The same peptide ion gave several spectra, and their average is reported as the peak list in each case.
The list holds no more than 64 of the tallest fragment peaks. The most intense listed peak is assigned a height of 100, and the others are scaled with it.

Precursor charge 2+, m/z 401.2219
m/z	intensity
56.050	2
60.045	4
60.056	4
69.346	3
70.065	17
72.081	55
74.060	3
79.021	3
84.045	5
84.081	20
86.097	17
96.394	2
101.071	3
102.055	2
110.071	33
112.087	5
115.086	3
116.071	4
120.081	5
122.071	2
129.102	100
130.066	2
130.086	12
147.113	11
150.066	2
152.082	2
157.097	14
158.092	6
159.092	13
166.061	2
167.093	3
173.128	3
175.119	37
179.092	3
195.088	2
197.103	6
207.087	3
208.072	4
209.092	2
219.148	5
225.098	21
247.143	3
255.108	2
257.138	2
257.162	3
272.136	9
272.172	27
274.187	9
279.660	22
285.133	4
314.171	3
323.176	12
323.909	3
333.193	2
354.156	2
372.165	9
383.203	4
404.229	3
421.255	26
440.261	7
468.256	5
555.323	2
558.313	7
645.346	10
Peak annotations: 129.102: a2+ | 72.081: immonium V | 175.119: y1+ | 110.071: immonium H | 421.255: y3+ | 279.660: y4++ | 225.098: int SH | 157.097: b2+ | 323.176: y5++ | 645.346: y5+ | 372.165: int SHF | 274.187: y2+ | 558.313: y4+ | 197.103: int SH-CO | 158.092: y1-NH3+ | 120.081: immonium F | 112.087: immonium R-NH3 | 219.148: int FV-CO | 285.133: int HF | 60.045: immonium S | 207.087: int SH-H2O | 404.229: y3-NH3+ | 247.143: int FV | 257.162: y2-NH3+ | 257.138: int HF-CO | 354.156: int SHF-H2O
Possible sequences:
* GVSHFVR	confident
Modifications: none | Calculated mass: 800.4293 Da | Explained intensity: 65% | Protein: Transcription antitermination protein RfaH (rfaH, P0AFW0) | Position in protein: 74-80 | Residues the ladder does not order: G1-V2

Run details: In terms of species, the sample is from Escherichia coli. Fragment ions were generated by HCD.